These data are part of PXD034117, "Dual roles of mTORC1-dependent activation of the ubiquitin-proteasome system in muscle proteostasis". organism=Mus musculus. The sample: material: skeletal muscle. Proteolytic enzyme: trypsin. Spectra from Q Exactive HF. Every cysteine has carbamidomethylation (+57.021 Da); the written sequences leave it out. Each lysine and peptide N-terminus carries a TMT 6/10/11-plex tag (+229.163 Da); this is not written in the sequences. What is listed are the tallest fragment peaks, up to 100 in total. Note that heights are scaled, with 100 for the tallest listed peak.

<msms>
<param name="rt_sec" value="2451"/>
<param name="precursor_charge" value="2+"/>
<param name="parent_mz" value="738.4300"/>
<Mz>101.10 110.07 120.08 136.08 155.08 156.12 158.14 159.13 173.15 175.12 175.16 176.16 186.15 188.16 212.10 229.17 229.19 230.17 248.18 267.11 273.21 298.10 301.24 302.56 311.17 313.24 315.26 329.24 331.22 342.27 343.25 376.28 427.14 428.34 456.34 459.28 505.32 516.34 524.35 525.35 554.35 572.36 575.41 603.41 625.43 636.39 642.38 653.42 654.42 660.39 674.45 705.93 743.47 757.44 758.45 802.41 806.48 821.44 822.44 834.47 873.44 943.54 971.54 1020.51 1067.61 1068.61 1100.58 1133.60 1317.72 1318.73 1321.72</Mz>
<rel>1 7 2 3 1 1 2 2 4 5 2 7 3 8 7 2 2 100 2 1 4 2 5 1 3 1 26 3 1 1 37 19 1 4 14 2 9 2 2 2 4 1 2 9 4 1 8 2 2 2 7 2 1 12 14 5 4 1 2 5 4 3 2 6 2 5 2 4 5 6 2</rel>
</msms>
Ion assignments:
y1: 376.28
y2: 505.32
y3: 642.38
y4: 802.41
y5: 873.44
y6: 1020.51
y7: 1133.60
b1: 343.25
b2: 456.34
b3: 603.41
b4: 674.45
b5: 834.47
b6: 971.54
b7: 1100.58
a1: 315.26
a2: 428.34
a3: 575.41
a5: 806.48
a6: 943.54
int CHE: 427.14
imm(H): 110.07
imm(F): 120.08
intact tag: 230.17
Assignment: LIFACHEK
Confidence: secure
Monoisotopic mass: 1474.8372 Da | Mass error: +5.6 ppm | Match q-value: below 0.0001 | Taxon: Mus musculus | Observed mass: 1474.845 Da | Order not shown by the fragments: none